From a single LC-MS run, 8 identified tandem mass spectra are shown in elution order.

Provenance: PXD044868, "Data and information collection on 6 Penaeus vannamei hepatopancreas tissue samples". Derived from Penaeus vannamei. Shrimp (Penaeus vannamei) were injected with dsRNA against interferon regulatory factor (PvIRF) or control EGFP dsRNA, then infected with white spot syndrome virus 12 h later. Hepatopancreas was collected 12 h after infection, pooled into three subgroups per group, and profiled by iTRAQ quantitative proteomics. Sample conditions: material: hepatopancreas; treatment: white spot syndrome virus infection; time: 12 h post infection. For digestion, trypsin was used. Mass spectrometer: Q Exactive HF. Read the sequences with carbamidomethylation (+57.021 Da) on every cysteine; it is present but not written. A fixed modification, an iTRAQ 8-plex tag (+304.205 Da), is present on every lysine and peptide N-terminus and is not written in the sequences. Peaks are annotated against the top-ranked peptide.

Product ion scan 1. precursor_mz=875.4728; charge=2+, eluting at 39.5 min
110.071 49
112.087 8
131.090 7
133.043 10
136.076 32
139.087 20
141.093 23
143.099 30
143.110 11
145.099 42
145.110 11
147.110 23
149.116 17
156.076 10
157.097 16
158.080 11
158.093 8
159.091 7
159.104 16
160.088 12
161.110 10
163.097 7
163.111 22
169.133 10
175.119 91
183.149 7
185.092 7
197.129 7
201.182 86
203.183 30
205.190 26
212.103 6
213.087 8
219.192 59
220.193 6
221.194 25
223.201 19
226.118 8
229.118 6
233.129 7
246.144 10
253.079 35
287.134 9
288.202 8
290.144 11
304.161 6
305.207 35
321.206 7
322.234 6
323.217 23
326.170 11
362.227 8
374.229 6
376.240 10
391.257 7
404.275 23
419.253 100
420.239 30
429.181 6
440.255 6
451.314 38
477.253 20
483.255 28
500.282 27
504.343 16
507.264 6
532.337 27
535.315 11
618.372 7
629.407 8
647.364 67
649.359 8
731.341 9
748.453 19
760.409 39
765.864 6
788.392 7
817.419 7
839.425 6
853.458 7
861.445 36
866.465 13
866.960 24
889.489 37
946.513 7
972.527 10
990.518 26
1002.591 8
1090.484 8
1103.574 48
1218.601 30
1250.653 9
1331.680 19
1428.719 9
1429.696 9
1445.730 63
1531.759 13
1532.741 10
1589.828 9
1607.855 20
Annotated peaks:
  175.119 y1
  304.161 y2
  500.282 y4
  861.445 y7
  1103.574 y9
  1218.601 y10
  1331.680 y11
  419.253 b1
  532.337 b2
  647.364 b3
  889.489 b5
  1250.653 b8
  158.093 y1-NH3
  287.134 y2-NH3
  483.255 y4-NH3
  972.527 b6-H2O
  391.257 a1
  504.343 a2
  866.465 prec-H2O++
  866.960 prec-NH3++
  326.170 int(PVE)
  112.087 R-NH3 immonium
  136.076 Y immonium
Leading candidate: NIDLETPYPVER
Probability correct: 99%
Calculated mass: 1748.9252 Da | Precursor error: +3.4 ppm | From protein: Dolichyl-diphosphooligosaccharide--protein glycosyltransferase subunit 1 (C7M84_024980, A0A3R7MHH3) | Position in protein: 372-383 | Residues whose order the peaks leave open: L4-E5, T6-Y8, P9-V10

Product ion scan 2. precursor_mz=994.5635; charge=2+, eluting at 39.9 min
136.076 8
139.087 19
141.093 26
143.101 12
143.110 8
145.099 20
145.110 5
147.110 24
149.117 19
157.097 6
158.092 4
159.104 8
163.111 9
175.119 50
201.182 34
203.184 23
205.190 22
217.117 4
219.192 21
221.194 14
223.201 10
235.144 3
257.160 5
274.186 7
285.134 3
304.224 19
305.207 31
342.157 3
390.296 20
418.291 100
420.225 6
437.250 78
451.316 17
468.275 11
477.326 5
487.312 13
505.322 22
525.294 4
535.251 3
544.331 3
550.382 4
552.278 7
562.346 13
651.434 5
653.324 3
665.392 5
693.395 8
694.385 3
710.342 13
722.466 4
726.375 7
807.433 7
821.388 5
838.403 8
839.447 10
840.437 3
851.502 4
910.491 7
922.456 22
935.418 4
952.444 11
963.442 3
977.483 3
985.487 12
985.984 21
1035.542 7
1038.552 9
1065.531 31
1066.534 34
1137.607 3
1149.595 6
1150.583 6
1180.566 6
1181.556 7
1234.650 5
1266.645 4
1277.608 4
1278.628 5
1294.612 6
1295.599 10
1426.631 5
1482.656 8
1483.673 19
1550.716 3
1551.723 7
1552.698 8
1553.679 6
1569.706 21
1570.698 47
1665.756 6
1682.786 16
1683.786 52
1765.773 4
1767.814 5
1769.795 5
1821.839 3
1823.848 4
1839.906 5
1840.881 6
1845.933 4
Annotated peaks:
  451.316 y1
  550.382 y2
  651.434 y3
  722.466 y4
  851.502 y5
  468.275 b1
  525.294 b2
  726.375 b4
  839.447 b5
  910.491 b6
  1038.552 b7
  1137.607 b8
  1266.645 b9
  136.076 Y immonium
Leading candidate: YGSNLAQVEATVK
Probability correct: 90%
Calculated mass: 1987.1200 Da | Precursor error: -3.8 ppm | From protein: Putative spectrin beta chain, non-erythrocytic 2 isoform X3 (C7M84_025115, A0A423TZ36) | Position in protein: 344-356 | Residues whose order the peaks leave open: S3-N4
Looks chimeric with: LSGMNDLNQGTDYVR [z=2] - y1 175.119, y2 274.186, y3 437.250, b2 505.322, y4 552.278, b3 562.346, y5 653.324, y6 710.342, b5 807.433, y7 838.403, b6 922.456, y8 952.444, b7 1035.542, y9 1065.531, y13 1482.656

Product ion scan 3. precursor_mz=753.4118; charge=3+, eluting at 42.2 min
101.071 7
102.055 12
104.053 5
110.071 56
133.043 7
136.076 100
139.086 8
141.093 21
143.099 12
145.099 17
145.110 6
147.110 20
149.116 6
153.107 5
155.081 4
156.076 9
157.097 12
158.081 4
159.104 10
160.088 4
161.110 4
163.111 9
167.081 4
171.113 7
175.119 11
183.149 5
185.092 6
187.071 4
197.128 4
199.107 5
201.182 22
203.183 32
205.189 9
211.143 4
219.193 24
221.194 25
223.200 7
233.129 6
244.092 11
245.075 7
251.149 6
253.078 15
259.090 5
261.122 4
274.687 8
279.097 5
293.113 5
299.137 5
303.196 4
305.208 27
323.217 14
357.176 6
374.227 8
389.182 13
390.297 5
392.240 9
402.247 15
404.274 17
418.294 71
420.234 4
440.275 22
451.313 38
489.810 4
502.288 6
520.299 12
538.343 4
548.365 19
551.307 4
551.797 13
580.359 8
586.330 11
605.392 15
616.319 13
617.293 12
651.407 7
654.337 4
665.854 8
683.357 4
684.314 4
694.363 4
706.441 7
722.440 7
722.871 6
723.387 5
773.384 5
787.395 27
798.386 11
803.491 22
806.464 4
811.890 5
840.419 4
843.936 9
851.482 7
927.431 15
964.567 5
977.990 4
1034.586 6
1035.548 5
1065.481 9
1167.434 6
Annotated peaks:
  451.313 y1
  548.365 y2
  274.687 y2++
  605.392 y3
  303.196 y3++
  706.441 y4
  803.491 y5
  402.247 y5++
  418.294 b1
  806.464 b4
  1034.586 b6
  390.297 a1
  357.176 int(QLD)
  389.182 int(PYQ)
  617.293 int(PYQLD)
  101.071 Q immonium
  102.055 E immonium
  136.076 Y immonium
  305.208 tag ion
Leading candidate: IPYQLDYEEPTGPK
Probability correct: 99%
Calculated mass: 2257.2092 Da | Precursor error: +1.9 ppm | From protein: GST-N-Metaxin-like protein (C7M84_025040, A0A423TZD3) | Position in protein: 92-105 | Residues whose order the peaks leave open: P2-Q4, L5-D6, Y7-E9

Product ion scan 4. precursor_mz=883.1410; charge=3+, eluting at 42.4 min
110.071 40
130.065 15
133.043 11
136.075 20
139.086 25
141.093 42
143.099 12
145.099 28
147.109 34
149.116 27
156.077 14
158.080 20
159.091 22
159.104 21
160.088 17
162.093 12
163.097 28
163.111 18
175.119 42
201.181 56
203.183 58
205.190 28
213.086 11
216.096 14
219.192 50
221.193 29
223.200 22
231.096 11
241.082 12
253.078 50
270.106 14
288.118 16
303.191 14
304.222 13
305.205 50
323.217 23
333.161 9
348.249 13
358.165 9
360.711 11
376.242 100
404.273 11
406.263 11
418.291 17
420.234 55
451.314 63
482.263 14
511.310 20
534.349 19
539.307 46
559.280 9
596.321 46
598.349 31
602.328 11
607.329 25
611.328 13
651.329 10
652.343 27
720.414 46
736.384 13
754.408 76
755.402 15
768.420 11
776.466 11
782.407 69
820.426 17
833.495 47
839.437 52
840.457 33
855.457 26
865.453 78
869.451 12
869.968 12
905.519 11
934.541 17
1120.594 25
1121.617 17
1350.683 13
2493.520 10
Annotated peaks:
  451.314 y1
  598.349 y2
  607.329 b3
  720.414 b4
  833.495 b5
  934.541 b6
  1120.594 b8
  1350.683 b10
  534.349 y2-CH4SO
  905.519 y5-CH4SO
Leading candidate: TSNLITGETELSQEEIM[+15.9949]K
Probability correct: 90%
Calculated mass: 2646.3883 Da | Precursor error: +4.8 ppm | From protein: Putative cleft lip and palate transmembrane protein 1-like (C7M84_004610, A0A3R7PMI9) | Position in protein: 193-210 | Residues whose order the peaks leave open: T1-N3, G7-E8, T9-E10, L11-I16

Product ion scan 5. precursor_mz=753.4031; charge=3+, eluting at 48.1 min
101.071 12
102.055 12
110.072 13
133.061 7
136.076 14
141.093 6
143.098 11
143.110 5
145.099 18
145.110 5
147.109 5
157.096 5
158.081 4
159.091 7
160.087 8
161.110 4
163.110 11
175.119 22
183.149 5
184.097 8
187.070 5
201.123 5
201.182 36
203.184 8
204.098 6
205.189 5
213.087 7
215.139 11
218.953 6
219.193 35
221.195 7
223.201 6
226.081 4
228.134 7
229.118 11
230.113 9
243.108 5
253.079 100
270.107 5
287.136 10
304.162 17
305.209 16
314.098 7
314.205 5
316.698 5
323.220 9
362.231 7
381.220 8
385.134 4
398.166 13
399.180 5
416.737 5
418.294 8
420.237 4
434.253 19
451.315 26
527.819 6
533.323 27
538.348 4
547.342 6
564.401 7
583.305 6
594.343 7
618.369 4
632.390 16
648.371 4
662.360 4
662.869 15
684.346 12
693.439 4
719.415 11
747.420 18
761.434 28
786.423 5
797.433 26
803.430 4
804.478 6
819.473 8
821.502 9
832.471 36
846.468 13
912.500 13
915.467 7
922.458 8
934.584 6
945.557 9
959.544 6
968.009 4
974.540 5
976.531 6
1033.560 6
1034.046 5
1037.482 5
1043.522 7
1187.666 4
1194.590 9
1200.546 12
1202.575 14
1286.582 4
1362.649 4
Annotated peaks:
  175.119 y1
  786.423 y6
  915.467 y7
  1043.522 y8
  418.294 b1
  547.342 b2
  618.369 b3
  747.420 b4
  974.540 b6
  101.071 Q immonium
  102.055 E immonium
Leading candidate: LEAEVQQLQEQNQQLR
Probability correct: 90%
Calculated mass: 2257.1969 Da | Precursor error: -4.2 ppm | From protein: Protein lava lamp (C7M84_006268, A0A423TFB8) | Position in protein: 2449-2464 | Residues whose order the peaks leave open: V5-Q6, Q7-L8, Q11-L15

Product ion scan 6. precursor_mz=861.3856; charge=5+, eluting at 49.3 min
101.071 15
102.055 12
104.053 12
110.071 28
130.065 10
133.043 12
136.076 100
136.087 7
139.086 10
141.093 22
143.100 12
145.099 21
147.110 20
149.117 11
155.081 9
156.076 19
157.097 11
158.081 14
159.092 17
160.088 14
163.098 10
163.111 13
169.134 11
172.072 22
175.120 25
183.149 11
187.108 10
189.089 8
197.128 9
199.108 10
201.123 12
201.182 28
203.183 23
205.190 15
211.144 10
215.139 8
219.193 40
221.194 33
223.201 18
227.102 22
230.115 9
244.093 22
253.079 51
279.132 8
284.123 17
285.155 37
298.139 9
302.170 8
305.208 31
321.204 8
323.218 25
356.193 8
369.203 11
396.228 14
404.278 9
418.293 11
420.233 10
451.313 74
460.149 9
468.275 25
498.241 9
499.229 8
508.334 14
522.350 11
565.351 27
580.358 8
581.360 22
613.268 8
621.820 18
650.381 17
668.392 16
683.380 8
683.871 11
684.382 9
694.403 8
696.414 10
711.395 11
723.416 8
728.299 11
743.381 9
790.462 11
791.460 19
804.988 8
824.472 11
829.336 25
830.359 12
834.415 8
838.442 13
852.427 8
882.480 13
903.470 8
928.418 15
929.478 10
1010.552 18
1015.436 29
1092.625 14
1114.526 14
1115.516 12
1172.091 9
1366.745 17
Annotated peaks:
  175.120 y1
  369.203 y3
  498.241 y4
  613.268 y5
  728.299 y6
  829.336 y7
  928.418 y8
  1015.436 y9
  1114.526 y10
  468.275 b1
  581.360 b2
  668.392 b3
  882.480 b5
  1010.552 b6
  499.229 y9-H2O++
  650.381 b3-H2O
  101.071 Q immonium
  102.055 E immonium
  104.053 M immonium
  110.071 H immonium
  133.043 C(cam) immonium
  136.076 Y immonium
Leading candidate: YLSVDQYGNVTCESEDRDVSCMFEVSVTDDEHGR
Probability correct: 90%
Calculated mass: 4301.8730 Da | Precursor error: +4.3 ppm | From protein: Protein singed (C7M84_000343, A0A3R7MF99) | Position in protein: 120-153 | Residues whose order the peaks leave open: V4-D5, Y7-E24, H32-G33

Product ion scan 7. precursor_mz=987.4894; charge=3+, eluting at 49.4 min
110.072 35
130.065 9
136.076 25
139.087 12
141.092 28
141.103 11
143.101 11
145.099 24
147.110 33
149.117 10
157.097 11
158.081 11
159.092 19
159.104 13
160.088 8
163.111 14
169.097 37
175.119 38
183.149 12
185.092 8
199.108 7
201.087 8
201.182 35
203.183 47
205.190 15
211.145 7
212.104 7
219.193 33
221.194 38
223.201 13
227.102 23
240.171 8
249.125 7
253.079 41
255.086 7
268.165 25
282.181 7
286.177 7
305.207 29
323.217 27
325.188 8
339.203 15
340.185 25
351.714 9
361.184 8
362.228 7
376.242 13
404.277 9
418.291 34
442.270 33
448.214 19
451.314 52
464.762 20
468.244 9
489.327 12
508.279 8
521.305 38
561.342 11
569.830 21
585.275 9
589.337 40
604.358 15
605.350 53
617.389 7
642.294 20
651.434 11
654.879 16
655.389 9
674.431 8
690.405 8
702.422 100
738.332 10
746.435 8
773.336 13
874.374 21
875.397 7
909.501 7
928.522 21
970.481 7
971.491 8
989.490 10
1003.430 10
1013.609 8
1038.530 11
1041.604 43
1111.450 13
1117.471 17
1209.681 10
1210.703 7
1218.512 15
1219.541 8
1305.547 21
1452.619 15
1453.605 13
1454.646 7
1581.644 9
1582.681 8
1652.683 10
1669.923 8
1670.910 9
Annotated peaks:
  175.119 y1
  361.184 y3
  448.214 y4
  585.275 y5
  642.294 y6
  773.336 y7
  874.374 y8
  1003.430 y9
  1117.471 y10
  1218.512 y11
  1305.547 y12
  1452.619 y13
  1581.644 y14
  1652.683 y15
  442.270 b1
  589.337 b2
  702.422 b3
  351.714 b3++
  928.522 b5
  464.762 b5++
  1041.604 b6
  521.305 b6++
  569.830 b7++
  1209.681 b8
  605.350 b8++
  654.879 b9++
  690.405 b10++
  561.342 a2
  674.431 a3
  1013.609 a6
  268.165 int(PAV)
  282.181 int(LPA)
  339.203 int(PAVA)
  340.185 int(IPE)
  468.244 int(PAVAE)
  508.279 int(PELPA)
  110.072 H immonium
Leading candidate: HFIPELPAVAEFSTNETMGHSADR
Probability correct: 99%
Calculated mass: 2959.4441 Da | Precursor error: +0.8 ppm | From protein: Trifunctional enzyme subunit beta, mitochondrial (C7M84_022086, A0A423U7W2) | Position in protein: 200-223 | Residues whose order the peaks leave open: P4-E5, A22-D23

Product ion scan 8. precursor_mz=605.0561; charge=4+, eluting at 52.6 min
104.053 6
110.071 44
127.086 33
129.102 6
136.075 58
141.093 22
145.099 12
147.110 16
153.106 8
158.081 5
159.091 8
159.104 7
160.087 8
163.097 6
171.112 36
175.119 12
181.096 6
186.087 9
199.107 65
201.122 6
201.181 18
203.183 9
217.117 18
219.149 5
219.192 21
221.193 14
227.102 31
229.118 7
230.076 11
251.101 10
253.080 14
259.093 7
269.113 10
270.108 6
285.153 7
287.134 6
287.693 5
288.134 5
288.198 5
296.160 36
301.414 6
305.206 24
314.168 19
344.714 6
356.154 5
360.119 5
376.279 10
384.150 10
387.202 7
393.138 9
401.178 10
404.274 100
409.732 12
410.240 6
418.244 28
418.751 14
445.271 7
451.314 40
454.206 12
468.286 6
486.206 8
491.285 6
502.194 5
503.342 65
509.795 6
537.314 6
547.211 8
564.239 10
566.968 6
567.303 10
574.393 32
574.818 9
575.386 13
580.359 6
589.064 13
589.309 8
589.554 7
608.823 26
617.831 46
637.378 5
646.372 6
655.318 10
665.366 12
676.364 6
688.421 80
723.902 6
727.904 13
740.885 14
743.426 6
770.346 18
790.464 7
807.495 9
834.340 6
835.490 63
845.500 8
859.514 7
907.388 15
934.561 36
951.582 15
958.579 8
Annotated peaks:
  175.119 y1
  834.340 y6
  486.206 y7++
  574.393 b2
  409.732 b4++
  509.795 b6++
  617.831 b8++
  723.902 b10++
  566.968 b12+++
  655.318 y5-CH4SO
  770.346 y6-CH4SO
  454.206 y7-CH4SO++
  608.823 b8-H2O++
  665.366 b9-H2O++
  104.053 M immonium
  110.071 H immonium
  136.075 Y immonium
  567.303 b12+++ isotope
Leading candidate: RLEDLSESIVHDFSYM[+15.9949]R
Probability correct: 95%
Calculated mass: 2416.2000 Da | Precursor error: -1.9 ppm | From protein: Transmembrane emp24 domain-containing protein (C7M84_005609, A0A3R7M9P9) | Position in protein: 140-156 | Residues whose order the peaks leave open: R1-L2, E3-D4, L5-S6, E7-S8, I9-V10, F13-M16